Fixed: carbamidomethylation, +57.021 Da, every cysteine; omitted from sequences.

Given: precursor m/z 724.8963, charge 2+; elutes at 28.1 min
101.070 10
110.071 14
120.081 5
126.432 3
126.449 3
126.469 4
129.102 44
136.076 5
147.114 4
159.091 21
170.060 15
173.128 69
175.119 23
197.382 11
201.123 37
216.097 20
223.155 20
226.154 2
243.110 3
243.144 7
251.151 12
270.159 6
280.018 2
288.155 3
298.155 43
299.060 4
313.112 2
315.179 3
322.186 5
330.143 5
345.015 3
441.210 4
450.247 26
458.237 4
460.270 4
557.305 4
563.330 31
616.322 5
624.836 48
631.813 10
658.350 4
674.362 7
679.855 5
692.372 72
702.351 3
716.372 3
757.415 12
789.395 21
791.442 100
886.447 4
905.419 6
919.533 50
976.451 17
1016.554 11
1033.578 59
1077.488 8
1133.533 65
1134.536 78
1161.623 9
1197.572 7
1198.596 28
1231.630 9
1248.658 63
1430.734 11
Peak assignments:
ion	m/z
y1 +R	175.119
y2 +F	322.186
y4 +GA	450.247
y5 +I	563.330
y6 +E	692.372
y7 +V	791.442
y8 +K	919.533
y8++	460.270
y9 +N	1033.578
y10 +Q	1161.623
y11 +S	1248.658
y11++	624.836
y12++ +V	674.362
b2 +TV	201.123
b3 +S	288.155
b6 +QNK	658.350
b7 +V	757.415
b8 +E	886.447
y9-NH3	1016.554
y11-NH3	1231.630
y11-NH3++	616.322
a2	173.128
precursor-NH3++	716.372
int(SQ)	216.097
int(QN)	243.110
int(NK)	243.144
int(SQNK)	458.237
imm Q	101.070
imm F	120.081
Interpretation: TVSQNKVEIGAFR
P(correct): 99%
PTMs: none
Chemical formula: C63H105N19O20
Mass error: -0.2 ppm
Explained intensity: 59%
Cleavages seen: 11 of 12
Stretches of unproven order: G10-A11

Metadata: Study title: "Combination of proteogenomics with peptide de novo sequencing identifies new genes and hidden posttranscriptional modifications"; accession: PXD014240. This sample is of Sordaria macrospora origin. Sample details: strain: R19027 (wild type); genotype: wild type; genome: PRJNA391581; material: mycelium; time: 7 days; medium: BMM liquid medium; method: trypsin digestion, pH 8. Protease for the digest: trypsin.